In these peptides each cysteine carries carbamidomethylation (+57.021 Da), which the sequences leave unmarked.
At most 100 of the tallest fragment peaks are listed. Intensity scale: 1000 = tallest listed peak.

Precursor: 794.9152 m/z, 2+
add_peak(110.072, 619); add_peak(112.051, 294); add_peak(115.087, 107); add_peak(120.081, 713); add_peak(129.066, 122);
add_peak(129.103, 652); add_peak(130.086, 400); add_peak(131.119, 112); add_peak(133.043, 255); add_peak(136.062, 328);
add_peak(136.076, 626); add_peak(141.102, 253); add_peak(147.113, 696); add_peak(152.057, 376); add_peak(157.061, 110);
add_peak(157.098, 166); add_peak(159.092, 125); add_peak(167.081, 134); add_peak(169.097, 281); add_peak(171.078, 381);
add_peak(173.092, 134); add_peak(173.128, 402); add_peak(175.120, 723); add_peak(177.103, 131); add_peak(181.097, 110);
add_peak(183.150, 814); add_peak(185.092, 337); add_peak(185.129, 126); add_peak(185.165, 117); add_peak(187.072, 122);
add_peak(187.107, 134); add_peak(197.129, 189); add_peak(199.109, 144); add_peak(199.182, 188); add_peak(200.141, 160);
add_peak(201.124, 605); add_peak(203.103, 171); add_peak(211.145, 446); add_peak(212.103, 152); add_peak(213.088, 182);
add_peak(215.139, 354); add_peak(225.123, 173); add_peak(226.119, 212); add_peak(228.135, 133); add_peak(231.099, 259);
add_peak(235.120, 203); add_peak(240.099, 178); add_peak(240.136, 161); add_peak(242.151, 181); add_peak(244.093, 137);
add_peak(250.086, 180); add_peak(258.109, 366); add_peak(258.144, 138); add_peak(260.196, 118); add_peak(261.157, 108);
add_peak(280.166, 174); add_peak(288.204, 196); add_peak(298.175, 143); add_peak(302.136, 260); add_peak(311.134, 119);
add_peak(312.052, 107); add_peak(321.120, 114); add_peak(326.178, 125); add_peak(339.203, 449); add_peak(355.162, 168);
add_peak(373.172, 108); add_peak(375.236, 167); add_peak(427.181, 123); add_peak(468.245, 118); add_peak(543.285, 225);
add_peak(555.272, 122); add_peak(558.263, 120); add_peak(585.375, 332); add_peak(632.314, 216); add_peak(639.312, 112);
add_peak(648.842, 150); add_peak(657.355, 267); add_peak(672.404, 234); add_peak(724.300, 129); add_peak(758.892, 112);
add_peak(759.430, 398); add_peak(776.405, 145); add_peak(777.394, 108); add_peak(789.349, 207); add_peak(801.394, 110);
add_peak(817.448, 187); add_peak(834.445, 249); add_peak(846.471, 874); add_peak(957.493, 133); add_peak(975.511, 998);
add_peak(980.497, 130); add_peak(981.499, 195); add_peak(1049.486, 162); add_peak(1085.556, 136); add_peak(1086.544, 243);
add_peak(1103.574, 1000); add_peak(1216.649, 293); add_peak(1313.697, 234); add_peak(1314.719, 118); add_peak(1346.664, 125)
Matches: {"STSPIQESSSPLSIR": 0.99}
Modifications: none
Chemical formula: C66H113N19O26
Monoisotopic mass: 1587.8104 Da
Precursor mass error: +3.4 ppm
Cleavages seen: 11 of 14
Protein match: Calcium uniporter protein, mitochondrial (mcu-1, Q21121)
Location: 40-54
Organism: Caenorhabditis elegans
Specificity: one end was not made by the enzyme
Order not shown by the fragments: S1-S3, P11-L12
Assignments: {"171.078": "b2-H2O", "175.120": "y1", "258.109": "b3-H2O", "280.166": "int. SPI-H2O", "288.204": "y2", "298.175": "int. SPI", "339.203": "int. PIQ", "355.162": "b4-H2O", "373.172": "b4", "375.236": "y3", "468.245": "b5-H2O", "543.285": "y10-H2O²⁺", "585.375": "y5", "648.842": "y12-NH3²⁺", "657.355": "y12²⁺", "672.404": "y6", "759.430": "y7", "846.471": "y8", "957.493": "y9-H2O", "975.511": "y9", "1085.556": "y10-H2O", "1086.544": "y10-NH3", "1103.574": "y10", "1216.649": "y11", "1313.697": "y12"}

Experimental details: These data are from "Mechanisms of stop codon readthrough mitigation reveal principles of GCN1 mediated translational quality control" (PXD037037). Organisms in this study: Caenorhabditis elegans and Homo sapiens. Proteins were subjected to digestion with trypsin. The fragmentation method was HCD, and the measurements were made on Q Exactive HF.